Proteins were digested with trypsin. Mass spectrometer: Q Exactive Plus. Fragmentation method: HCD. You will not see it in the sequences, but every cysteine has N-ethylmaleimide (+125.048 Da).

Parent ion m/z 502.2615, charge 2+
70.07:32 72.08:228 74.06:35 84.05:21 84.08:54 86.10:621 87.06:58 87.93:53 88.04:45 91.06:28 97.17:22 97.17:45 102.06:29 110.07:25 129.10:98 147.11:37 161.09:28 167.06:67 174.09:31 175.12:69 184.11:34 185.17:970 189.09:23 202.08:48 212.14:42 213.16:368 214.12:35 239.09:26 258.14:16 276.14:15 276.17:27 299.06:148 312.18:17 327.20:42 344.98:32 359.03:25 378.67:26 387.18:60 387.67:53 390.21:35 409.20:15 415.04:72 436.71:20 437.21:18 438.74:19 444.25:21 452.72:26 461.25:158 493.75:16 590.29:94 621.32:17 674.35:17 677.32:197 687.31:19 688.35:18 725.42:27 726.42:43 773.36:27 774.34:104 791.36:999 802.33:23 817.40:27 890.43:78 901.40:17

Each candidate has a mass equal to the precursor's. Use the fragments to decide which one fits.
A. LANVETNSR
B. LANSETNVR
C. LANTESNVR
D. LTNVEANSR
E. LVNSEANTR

Answer: E
Count the b and y ions that match: 2 for A, 2 for B, 2 for C, 2 for D and 10 for E.

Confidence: 0.99
Marked peaks: imm. V = 72.08, imm. T = 74.06, imm. E-H2O = 84.05, imm. L/I = 86.10, imm. N = 87.06, imm. E = 102.06, internal NS-CO = 174.09, y1 = 175.12, a2 = 185.17, internal NS = 202.08, b2 = 213.16, internal VN = 214.12, y2 = 276.17, b3 = 327.20, y7-H2O(2+) = 387.18, y7-NH3(2+) = 387.67, y3 = 390.21, y8-H2O(2+) = 436.71, y8-NH3(2+) = 437.21, y4 = 461.25, prec-NH3(2+) = 493.75, y5 = 590.29, y6 = 677.32, y7-H2O = 773.36, y7-NH3 = 774.34, y7 = 791.36, y8 = 890.43